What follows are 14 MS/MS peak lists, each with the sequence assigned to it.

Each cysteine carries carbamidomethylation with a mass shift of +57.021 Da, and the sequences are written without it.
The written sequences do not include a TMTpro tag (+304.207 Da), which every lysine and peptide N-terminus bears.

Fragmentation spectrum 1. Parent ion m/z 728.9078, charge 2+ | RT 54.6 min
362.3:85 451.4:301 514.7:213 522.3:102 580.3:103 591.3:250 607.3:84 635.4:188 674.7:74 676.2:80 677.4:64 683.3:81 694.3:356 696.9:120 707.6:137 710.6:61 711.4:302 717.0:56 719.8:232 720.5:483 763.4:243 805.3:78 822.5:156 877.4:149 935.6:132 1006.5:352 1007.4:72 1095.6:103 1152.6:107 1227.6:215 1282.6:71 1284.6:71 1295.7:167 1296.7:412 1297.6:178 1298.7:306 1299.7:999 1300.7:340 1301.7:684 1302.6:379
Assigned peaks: y1 +K at 451.4 | y2 +E at 580.3 | y3 +N at 694.3 | y4 +Q at 822.5 | y5 +L at 935.6 | y6 +C at 1095.6 | b1 +G at 362.3 | b2 +C at 522.3 | b3 +L at 635.4 | b4 +Q at 763.4 | b5 +N at 877.4 | b6 +E at 1006.5 | y4-NH3 at 805.3 | a3 at 607.3 | precursor-H2O 2+ at 719.8 | b6 13C at 1007.4
Top hit: GCLQNEK
Estimated probability: 99%
Chemical formula: C49[13C]14H107N13[15N]4O19S; Protein's organism: Homo sapiens; Order not fixed by the main ion series: none

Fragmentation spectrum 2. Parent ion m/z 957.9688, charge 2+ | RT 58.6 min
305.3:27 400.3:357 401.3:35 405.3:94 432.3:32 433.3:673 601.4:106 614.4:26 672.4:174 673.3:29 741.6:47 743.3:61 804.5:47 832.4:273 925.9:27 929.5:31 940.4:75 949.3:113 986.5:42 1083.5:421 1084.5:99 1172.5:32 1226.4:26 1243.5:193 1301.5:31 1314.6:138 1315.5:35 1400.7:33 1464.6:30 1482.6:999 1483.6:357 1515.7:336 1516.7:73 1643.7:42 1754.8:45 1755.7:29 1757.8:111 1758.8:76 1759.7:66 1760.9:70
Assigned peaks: y4 at 400.3 | y6 +VD at 614.4 | y7 +E at 743.3 | y11 at 1083.5 | y12 +C at 1243.5 | y13 +A at 1314.6 | y15 +PA at 1482.6 | b1 +Q at 433.3 | b3 +PA at 601.4 | b4 +A at 672.4 | b5 +C at 832.4 | b9 at 1172.5 | b10 +E at 1301.5 | b11 +V at 1400.7 | b12 +D at 1515.7 | b14 +GA at 1643.7 | y12-NH3 at 1226.4 | y15-H2O at 1464.6 | a1 at 405.3 | a5 at 804.5 | precursor-H2O 2+ at 949.3 | y4 13C at 401.3 | b4 13C at 673.3 | y11 13C at 1084.5 | y13 13C at 1315.5 | y15 13C at 1483.6 | b12 13C at 1516.7
Top hit: QPAACPGGEEVDGAPR
Estimated probability: 99%
Chemical formula: C73[13C]7H128N22[15N]2O28S; Protein's organism: Homo sapiens; Order not fixed by the main ion series: P2-A3, P6-E9, G13-A14, P15-R16

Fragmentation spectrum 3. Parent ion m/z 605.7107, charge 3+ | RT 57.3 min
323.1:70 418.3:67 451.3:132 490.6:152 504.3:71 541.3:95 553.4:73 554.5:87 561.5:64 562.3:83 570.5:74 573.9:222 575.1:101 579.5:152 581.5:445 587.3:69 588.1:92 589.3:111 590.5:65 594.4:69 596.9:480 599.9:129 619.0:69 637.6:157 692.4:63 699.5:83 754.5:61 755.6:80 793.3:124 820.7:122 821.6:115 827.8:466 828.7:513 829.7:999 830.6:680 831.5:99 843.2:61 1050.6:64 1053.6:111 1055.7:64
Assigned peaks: y1 +K at 451.3 | y2 +Q at 579.5 | y6 2+ at 699.5 | b1 +L at 418.3 | b3 2+ +KE at 490.6 | b4 2+ +Q at 554.5 | b5 2+ +E at 619.0 | y2-NH3 at 562.3 | precursor-H2O 3+ at 599.9
Top hit: LKEQEQK
Estimated probability: 90%
Chemical formula: C62[13C]21H142N14[15N]6O23; Order not fixed by the main ion series: K2-E3

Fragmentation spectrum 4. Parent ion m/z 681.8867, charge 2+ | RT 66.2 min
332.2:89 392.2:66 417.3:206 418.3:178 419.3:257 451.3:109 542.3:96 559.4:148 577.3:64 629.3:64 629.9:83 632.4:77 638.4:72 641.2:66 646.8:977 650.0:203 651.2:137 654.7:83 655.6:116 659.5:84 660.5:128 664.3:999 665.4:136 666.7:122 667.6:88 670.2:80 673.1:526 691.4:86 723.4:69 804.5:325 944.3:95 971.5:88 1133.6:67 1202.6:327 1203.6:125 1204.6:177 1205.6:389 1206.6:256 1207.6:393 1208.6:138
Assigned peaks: y9 at 971.5 | b1 +S at 392.2 | b3 +NA at 577.3 | b4 +N at 691.4 | b5 +L at 804.5 | y5-NH3 at 542.3 | y5 or b3-H2O at 559.4 | precursor-H2O 2+ at 673.1
Top hit: SNANLPSSLR
Estimated probability: 90%
Chemical formula: C51[13C]7H100N16[15N]2O19; Protein's organism: Homo sapiens; Order not fixed by the main ion series: N2-A3, P6-R10

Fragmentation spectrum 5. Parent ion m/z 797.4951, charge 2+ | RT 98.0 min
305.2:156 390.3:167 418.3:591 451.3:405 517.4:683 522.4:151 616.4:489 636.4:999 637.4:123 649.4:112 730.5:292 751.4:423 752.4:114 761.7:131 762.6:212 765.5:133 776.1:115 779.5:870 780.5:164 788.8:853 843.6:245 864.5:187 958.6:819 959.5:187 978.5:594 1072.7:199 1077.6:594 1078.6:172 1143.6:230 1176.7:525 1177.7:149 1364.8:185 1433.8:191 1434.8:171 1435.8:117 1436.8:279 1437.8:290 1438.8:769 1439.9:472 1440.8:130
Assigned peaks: y1 +K at 451.3 | y2 +A at 522.4 | y3 +N at 636.4 | y4 +D at 751.4 | y5 +I at 864.5 | y6 +N at 978.5 | y7 +V at 1077.6 | y8 +V at 1176.7 | b1 +L at 418.3 | b2 +V at 517.4 | b3 +V at 616.4 | b4 +N at 730.5 | b5 +I at 843.6 | b6 +D at 958.6 | b7 +N at 1072.7 | b8 +A at 1143.6 | a1 at 390.3 | precursor-H2O 2+ at 788.8 | y3 13C at 637.4 | y4 13C at 752.4 | b6 13C at 959.5 | y7 13C at 1078.6 | y8 13C at 1177.7
Top hit: LVVNIDNAK
Estimated probability: 99%
Chemical formula: C59[13C]14H126N14[15N]4O20; Protein's organism: Homo sapiens; Order not fixed by the main ion series: none

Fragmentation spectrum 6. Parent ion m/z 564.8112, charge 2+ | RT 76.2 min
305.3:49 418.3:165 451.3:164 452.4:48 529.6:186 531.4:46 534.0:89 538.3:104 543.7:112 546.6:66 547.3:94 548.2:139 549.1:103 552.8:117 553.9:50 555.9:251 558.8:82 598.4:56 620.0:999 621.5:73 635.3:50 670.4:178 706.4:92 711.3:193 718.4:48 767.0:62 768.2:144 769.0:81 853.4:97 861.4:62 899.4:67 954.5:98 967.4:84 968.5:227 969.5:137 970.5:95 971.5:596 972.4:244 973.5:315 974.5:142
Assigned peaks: y6 at 711.3 | b1 +I at 418.3 | b3 +GC at 635.3 | b4 +A at 706.4 | b5 +F at 853.4 | b6 +T at 954.5 | precursor-H2O 2+ at 555.9
Top hit: IGCAFTR
Estimated probability: 90%
Chemical formula: C43[13C]7H82N12[15N]2O13S; Protein's organism: Homo sapiens; Order not fixed by the main ion series: G2-C3

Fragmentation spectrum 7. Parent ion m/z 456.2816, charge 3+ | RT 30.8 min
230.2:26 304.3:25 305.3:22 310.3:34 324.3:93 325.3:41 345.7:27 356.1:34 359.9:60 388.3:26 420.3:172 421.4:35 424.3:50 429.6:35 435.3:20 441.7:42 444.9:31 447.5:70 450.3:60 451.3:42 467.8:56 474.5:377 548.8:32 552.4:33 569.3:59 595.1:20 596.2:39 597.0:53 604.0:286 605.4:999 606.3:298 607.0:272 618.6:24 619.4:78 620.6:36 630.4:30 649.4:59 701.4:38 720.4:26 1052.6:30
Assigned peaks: y2 +TK at 552.4 | y3 +P at 649.4 | y4 +A at 720.4 | b3 2+ +RGE at 324.3 | b4 2+ +A at 359.9 | b3-NH3 at 630.4 | a3 at 619.4
Top hit: RGEAPTK
Estimated probability: 90%
Chemical formula: C47[13C]14H105N13[15N]4O17; Protein's organism: Homo sapiens; Order not fixed by the main ion series: R1-E3, T6-K7

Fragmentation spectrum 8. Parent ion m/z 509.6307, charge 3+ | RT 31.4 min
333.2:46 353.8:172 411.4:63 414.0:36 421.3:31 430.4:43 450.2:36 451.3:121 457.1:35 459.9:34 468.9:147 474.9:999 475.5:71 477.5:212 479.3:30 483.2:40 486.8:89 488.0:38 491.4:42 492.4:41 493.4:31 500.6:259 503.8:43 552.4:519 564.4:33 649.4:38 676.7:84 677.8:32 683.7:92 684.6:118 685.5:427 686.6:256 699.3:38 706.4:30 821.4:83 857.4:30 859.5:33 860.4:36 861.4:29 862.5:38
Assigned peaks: b7 2+ at 676.7 | b4 2+ or y3 2+ at 353.8 | b5 or y4 at 821.4
Top hit: QSGEDVKR
Estimated probability: 90%
Chemical formula: C52[13C]14H113N15[15N]4O21; Protein's organism: Homo sapiens; Order not fixed by the main ion series: Q1-K7

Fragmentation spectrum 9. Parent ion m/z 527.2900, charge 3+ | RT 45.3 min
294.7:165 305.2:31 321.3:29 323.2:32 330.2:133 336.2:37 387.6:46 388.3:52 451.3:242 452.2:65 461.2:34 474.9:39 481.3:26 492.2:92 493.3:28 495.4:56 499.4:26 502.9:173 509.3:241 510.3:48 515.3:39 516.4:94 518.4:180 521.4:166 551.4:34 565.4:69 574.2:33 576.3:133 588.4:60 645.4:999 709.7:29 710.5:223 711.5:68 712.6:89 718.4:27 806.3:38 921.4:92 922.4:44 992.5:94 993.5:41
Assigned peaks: y1 +K at 451.3 | y2 +H at 588.4 | y2 2+ at 294.7 | y4 2+ +DA at 387.6 | y6 2+ +TE at 502.9 | b3 +GVD at 576.3 | b5 +TE at 806.3 | b6 +D at 921.4 | b7 +A at 992.5 | b8 2+ +H at 565.4 | y7-H2O 2+ at 551.4 | y3 2+ or b4-H2O 2+ at 330.2 | precursor-H2O 3+ at 521.4 | b6 13C at 922.4 | b7 13C at 993.5
Top hit: GVDTEDAHK
Estimated probability: 99%
Chemical formula: C55[13C]14H112N14[15N]4O23; Protein's organism: Homo sapiens; Order not fixed by the main ion series: G1-D3, T4-E5

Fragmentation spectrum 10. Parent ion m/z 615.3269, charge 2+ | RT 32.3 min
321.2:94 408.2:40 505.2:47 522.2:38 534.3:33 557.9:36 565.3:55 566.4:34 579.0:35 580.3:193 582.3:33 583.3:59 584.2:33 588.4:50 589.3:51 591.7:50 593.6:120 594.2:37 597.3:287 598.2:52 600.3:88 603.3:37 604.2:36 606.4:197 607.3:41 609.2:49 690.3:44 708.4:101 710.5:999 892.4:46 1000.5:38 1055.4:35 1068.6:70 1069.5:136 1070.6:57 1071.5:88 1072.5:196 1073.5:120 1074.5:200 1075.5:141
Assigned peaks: y4 at 522.2 | y5 +S at 609.2 | b3 +GTA at 534.3 | b5 +SS at 708.4 | b7 +PS at 892.4 | b8 +Y at 1055.4 | y2-NH3 at 321.2 | y3-NH3 at 408.2 | y4-NH3 at 505.2 | b4-H2O at 603.3 | b5-H2O at 690.3 | precursor-H2O 2+ at 606.4
Top hit: GTASSPSYR
Estimated probability: 90%
Chemical formula: C46[13C]7H85N13[15N]2O18; Protein's organism: Homo sapiens; Order not fixed by the main ion series: G1-A3, P6-S7

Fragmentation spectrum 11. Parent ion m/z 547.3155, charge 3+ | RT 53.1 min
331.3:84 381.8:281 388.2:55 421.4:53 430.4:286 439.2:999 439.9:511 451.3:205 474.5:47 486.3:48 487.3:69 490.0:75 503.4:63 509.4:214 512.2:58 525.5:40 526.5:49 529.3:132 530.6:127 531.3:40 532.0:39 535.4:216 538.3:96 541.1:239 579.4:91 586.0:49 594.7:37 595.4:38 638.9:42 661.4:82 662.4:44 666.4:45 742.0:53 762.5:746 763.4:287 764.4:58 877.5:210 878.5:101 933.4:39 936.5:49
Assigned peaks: y1 +K at 451.3 | y2 +Q at 579.4 | y7 2+ at 530.6 | b5 at 877.5 | b5 2+ at 439.2 | b8 2+ +ALQ at 595.4 | b5-H2O 2+ at 430.4 | b5 13C at 878.5
Top hit: DCPVTALQK
Estimated probability: 95%
Chemical formula: C59[13C]14H124N14[15N]4O21S; Protein's organism: Homo sapiens; Order not fixed by the main ion series: D1-C2, P3-T5, A6-L7

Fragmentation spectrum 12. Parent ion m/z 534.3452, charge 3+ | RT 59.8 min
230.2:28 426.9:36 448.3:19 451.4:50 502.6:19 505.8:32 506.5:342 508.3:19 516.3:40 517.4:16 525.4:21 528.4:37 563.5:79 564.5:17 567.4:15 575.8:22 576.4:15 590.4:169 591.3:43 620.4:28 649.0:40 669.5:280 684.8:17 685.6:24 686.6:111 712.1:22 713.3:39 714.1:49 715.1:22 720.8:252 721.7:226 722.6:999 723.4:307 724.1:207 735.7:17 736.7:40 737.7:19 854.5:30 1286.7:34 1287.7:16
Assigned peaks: y1 +K at 451.4 | y4 2+ +GAK at 506.5 | y6 2+ +LD at 620.4 | b3 +GLD at 590.4 | b6 2+ +GAK at 575.8 | precursor-H2O 3+ at 528.4 | b3 13C at 591.3
Top hit: GLDGAKK
Estimated probability: 90%
Chemical formula: C53[13C]21H128N12[15N]6O19; Protein's organism: Homo sapiens; Order not fixed by the main ion series: L2-D3, G4-K6

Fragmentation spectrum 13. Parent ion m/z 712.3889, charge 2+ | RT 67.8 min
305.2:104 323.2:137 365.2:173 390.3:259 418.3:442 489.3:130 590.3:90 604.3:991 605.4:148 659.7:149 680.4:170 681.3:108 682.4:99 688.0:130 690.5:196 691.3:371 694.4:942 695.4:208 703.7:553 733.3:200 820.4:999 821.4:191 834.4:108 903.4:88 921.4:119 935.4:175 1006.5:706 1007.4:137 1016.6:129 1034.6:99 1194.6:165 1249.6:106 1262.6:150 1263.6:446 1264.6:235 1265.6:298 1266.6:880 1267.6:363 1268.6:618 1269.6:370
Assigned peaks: y5 at 590.3 | y6 +T at 691.3 | y7 +E at 820.4 | y8 +D at 935.4 | y9 +A at 1006.5 | b1 +I at 418.3 | b2 +A at 489.3 | b3 +D at 604.3 | b4 +E at 733.3 | b5 +T at 834.4 | b6 +S at 921.4 | b7 +I at 1034.6 | b9 +NT at 1249.6 | b6-H2O at 903.4 | b7-H2O at 1016.6 | a1 at 390.3 | precursor-H2O 2+ at 703.7 | b3 13C at 605.4 | y7 13C at 821.4 | y9 13C at 1007.4
Top hit: IADETSINTR
Estimated probability: 99%
Chemical formula: C53[13C]7H103N15[15N]2O22; Protein's organism: Homo sapiens; Order not fixed by the main ion series: N8-T9

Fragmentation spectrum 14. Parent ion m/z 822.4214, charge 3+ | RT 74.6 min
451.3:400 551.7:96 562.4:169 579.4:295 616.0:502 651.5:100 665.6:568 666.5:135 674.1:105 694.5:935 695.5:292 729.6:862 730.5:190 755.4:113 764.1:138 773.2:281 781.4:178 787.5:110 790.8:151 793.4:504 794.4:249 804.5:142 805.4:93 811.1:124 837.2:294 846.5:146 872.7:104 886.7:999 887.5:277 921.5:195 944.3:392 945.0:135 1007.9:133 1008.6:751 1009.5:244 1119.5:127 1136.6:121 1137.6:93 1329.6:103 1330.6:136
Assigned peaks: y1 +K at 451.3 | y2 +Q at 579.4 | y3 +D at 694.5 | y4 +V at 793.4 | y5 +Q at 921.5 | y6 +S at 1008.6 | y7 +Q at 1136.6 | b4 at 755.4 | b7 2+ +WCE at 616.0 | b8 +V at 1329.6 | b8 2+ at 665.6 | b9 2+ +Q at 729.6 | b10 2+ +S at 773.2 | b11 2+ +Q at 837.2 | b12 2+ +V at 886.7 | b13 2+ +D at 944.3 | b14 2+ +Q at 1007.9 | y2-NH3 at 562.4 | b10-H2O 2+ at 764.1 | y3 13C at 695.5 | y4 13C at 794.4 | y6 13C at 1009.5 | y7 13C at 1137.6
Top hit: HGQQWCEVQSQVDQK
Estimated probability: 99%
Chemical formula: C93[13C]14H167N27[15N]4O33S; Protein's organism: Homo sapiens; Order not fixed by the main ion series: H1-Q4, W5-E7

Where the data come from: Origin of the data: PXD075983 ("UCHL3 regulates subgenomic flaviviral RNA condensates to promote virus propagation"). In terms of species, the sample is from Homo sapiens. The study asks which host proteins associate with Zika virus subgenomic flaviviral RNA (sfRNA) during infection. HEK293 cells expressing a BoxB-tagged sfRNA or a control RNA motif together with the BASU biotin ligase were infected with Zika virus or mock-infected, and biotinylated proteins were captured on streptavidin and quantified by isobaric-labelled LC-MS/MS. Sample conditions: strain: HEK293; material: streptavidin pulldown of cell lysate; extract: biotinylated proteins (BASU proximity labelling, streptavidin enrichment); mixed conditions: ZIKV sfRNA-BoxB or control RNA motif, Zika virus or mock infection. Enzymatic digestion was performed using trypsin. Spectra from Q Exactive HF, fragmentation method CID. Fragment masses are of low resolution, good to about 0.5 m/z.